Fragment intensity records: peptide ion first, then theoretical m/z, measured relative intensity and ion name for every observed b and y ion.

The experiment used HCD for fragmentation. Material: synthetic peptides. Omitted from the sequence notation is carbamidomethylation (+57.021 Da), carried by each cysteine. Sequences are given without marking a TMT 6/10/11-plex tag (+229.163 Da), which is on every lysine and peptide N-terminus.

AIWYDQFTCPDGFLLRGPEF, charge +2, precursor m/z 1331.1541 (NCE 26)
301.207 29 b1
414.291 54 b2
449.203 4 y4
600.371 31 b3
605.304 12 y5
718.388 7 y6
763.434 21 b4
831.472 6 y7
878.461 87 b5
1006.520 15 b6
1035.562 100 y9
1107.056 14 b16(2+)
1135.567 6 b17(2+)
1153.588 16 b7
1247.642 22 y11
1248.615 27 b19(2+)
1254.636 13 b8
1407.673 10 y12
1414.666 11 b9
1508.720 5 y13
1626.746 18 b11
1783.847 5 y15

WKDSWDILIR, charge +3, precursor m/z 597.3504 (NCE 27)
175.119 29 y1
288.203 1 y2
387.257 5 b2(2+)
444.771 84 b3(2+)
488.287 5 b4(2+)
514.371 44 y4
581.326 4 b5(2+)
629.398 3 y5
638.840 100 b6(2+)
687.901 5 y9(2+)
695.382 19 b7(2+)
751.924 31 b8(2+)
808.466 18 b9(2+)
815.477 2 y6
902.509 21 y7

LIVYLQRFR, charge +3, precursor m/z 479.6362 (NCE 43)
175.119 44 y1
239.648 2 y3(2+)
303.677 3 y4(2+)
322.187 20 y2
343.254 83 b1
360.219 4 y5(2+)
441.751 6 y6(2+)
456.338 100 b2
478.288 2 y3
491.285 7 y7(2+)
547.827 14 y8(2+)
555.407 61 b3
558.361 3 b7(2+)
606.347 4 y4
631.895 2 b8(2+)
718.470 13 b4
831.554 2 b5
882.494 5 y6
981.563 3 y7
1094.647 1 y8

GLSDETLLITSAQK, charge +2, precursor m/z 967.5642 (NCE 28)
287.192 13 b1
376.276 72 y1
400.276 39 b2
487.308 21 b3
504.334 36 y2
575.371 24 y3
602.335 100 b4
662.403 43 y4
731.377 29 b5
763.451 96 y5
832.425 29 b6
876.535 62 y6
989.619 43 y7
1058.593 68 b8
1102.703 17 y8
1171.677 58 b9
1203.751 19 y9
1272.725 15 b10
1332.794 43 y10
1359.757 8 b11
1430.794 5 b12
1447.821 10 y11
1534.853 12 y12
1558.853 15 b13

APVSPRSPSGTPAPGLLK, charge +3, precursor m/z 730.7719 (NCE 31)
301.207 44 b1
376.276 24 y1
378.763 28 y5(2+)
419.261 16 b6(2+)
462.777 8 b7(2+)
489.360 12 y2
497.328 4 b3
584.361 8 b4
602.444 4 y3
633.854 12 b11(2+)
659.465 8 y4
717.899 24 b13(2+)
756.518 36 y5
794.936 8 b15(2+)
803.978 4 y14(2+)
827.555 4 y6
847.494 8 y15(2+)
851.478 8 b16(2+)
908.020 12 b17(2+)
924.608 20 y7
945.554 100 y17(2+)
1266.762 12 y11
1434.790 8 b13

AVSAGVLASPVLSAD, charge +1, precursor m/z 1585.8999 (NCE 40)
205.082 2 y2
301.207 52 b1
400.276 41 b2
487.308 39 b3
558.345 32 b4
615.366 100 b5
714.435 52 b6
827.519 26 b7
898.556 11 b8
985.588 3 b9

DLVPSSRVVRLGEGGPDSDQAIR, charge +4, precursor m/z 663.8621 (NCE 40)
175.119 100 y1
288.203 9 y2
345.197 89 b1
359.240 10 y3
446.940 7 b10(3+)
451.222 9 y8(2+)
458.281 77 b2
487.299 81 y4
492.787 12 b7(2+)
546.656 9 b13(3+)
557.350 63 b3
584.670 9 b15(3+)
591.856 3 b9(2+)
602.326 8 y5
617.021 7 b16(3+)
655.364 46 b17(3+)
684.374 5 b18(3+)
689.358 52 y6
699.366 9 y20(3+)
722.717 57 b19(3+)
741.434 5 b5
765.403 16 b20(3+)
770.084 11 y22(3+)
789.082 4 b21(3+)
804.385 22 y7
834.937 5 y16(2+)
901.437 7 y8
958.459 4 y9
1015.480 14 y10
1147.601 5 b20(2+)

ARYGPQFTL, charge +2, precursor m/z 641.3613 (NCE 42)
132.102 16 y1
233.150 42 y2
301.207 12 b1
339.200 14 b4(2+)
387.727 36 b5(2+)
451.756 100 b6(2+)
457.308 16 b2
525.290 22 b7(2+)
575.814 11 b8(2+)
605.329 6 y5
620.372 3 b3
662.351 2 y6
677.393 8 b4
774.446 17 b5
902.505 25 b6
981.515 3 y8
1049.573 3 b7